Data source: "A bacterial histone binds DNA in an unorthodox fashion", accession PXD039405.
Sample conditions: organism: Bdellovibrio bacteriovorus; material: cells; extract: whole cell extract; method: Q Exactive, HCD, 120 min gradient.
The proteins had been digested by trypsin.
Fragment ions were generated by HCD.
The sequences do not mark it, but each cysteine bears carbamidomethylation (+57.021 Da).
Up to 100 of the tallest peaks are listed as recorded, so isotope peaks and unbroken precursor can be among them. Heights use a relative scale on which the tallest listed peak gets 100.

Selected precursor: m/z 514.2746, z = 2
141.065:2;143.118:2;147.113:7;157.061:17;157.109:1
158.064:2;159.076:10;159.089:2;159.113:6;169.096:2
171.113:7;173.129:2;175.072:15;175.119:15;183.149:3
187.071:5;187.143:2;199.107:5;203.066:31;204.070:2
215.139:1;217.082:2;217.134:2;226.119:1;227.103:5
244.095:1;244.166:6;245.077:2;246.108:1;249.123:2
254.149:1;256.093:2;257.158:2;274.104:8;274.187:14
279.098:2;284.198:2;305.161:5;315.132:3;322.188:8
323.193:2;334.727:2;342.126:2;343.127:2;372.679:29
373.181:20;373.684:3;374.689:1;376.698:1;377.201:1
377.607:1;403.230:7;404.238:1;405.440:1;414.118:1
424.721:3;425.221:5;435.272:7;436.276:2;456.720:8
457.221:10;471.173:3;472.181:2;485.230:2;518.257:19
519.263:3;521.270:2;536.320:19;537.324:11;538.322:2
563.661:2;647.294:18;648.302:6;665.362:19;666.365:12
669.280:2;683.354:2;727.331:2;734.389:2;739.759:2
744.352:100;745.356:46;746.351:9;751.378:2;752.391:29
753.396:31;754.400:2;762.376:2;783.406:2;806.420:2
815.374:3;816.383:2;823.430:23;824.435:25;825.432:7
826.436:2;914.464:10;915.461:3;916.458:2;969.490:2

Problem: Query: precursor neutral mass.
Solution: Computed: 1026.535 Da. Method: (m/z − 1.00728) × 2.

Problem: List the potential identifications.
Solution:
* LGIPEDEVR (99%)

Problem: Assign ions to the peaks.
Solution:
m/z 175.119: y1
m/z 274.187: y2
m/z 403.230: y3
m/z 518.257: y4
m/z 647.294: y5
m/z 744.352: y6
m/z 372.679: y6^2
m/z 914.464: y8
m/z 171.113: b2
m/z 284.198: b3
m/z 157.109: y1-18
m/z 257.158: y2-17
m/z 727.331: y6-17
m/z 143.118: a2
m/z 471.173: int PEDE
m/z 373.181: y6^2 13C
m/z 373.684: y6^2 13C2
m/z 519.263: y4 13C
m/z 648.302: y5 13C
m/z 745.356: y6 13C
m/z 915.461: y8 13C
m/z 916.458: y8 13C2

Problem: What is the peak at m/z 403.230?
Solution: mz=403.230; ion=y3; description=the last 3 residues (EVR), charge 1+

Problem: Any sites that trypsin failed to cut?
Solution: No missed cleavages.